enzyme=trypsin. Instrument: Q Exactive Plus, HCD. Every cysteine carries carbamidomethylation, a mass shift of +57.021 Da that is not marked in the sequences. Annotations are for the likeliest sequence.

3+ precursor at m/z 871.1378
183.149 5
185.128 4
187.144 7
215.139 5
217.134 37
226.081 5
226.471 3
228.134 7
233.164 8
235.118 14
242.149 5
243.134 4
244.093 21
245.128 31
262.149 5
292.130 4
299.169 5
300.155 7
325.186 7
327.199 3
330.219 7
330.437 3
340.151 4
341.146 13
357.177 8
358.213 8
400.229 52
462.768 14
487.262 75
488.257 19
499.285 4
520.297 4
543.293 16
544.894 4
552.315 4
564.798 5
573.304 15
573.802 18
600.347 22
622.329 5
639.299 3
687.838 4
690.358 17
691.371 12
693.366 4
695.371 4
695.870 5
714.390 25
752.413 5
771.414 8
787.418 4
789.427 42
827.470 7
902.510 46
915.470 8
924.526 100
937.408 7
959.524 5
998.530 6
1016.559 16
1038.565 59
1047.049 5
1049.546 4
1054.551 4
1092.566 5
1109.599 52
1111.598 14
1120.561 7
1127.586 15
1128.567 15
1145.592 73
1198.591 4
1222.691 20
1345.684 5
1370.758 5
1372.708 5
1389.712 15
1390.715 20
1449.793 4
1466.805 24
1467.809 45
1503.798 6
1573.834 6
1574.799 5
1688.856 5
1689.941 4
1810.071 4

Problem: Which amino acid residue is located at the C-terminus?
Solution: R (arginine).

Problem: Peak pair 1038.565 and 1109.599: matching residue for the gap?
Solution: Gap 71.034: alanine (A), residue mass 71.037.

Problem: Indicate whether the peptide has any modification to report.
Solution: Negative.

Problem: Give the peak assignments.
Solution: 400.229 y3 +PQR; 487.262 y4 +S; 600.347 y5 +L; 714.390 y6 +N; 827.470 y7 +L; 924.526 y8 +P; 462.768 y8²⁺; 1038.565 y9 +N; 1109.599 y10 +A; 1222.691 y11 +I; 1466.805 y13 +PF; 235.118 b2 +HP; 217.134 b4²⁺ +VV; 690.358 b6 +EQ; 789.427 b7 +V; 902.510 b8 +L; 1016.559 b9 +N; 1145.592 b10 +E; 573.304 b10²⁺; 1389.712 b12 +PF; 695.371 b12²⁺; 1573.834 b14 +IA; 787.418 b14²⁺; 1092.566 y10-NH3; 1449.793 y13-NH3; 771.414 b7-H2O; 998.530 b9-H2O; 1127.586 b10-H2O; 1128.567 b10-NH3; 564.798 b10-NH3²⁺; 1372.708 b12-NH3; 1054.551 b19-NH3²⁺; 185.128 internal IA; 226.081 internal NE-H2O; 228.134 internal QV; 244.093 internal NE; 245.128 internal PF; 299.169 internal IAN; 325.186 internal NPL; 341.146 internal NEP; 357.177 internal VEQ; 358.213 internal PFI; 543.293 internal PFIAN; 573.802 b10²⁺ iso1; 695.870 b12²⁺ iso1; 1390.715 b12 iso1

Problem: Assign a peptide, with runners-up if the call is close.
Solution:
* HPVVEQVLNEPFIANPLNLSPQR | secure, 99%

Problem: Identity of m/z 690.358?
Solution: m/z 690.358 is labelled b6, which refers to the first 6 residues (HPVVEQ), charge 1+.

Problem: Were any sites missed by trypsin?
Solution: No site was missed.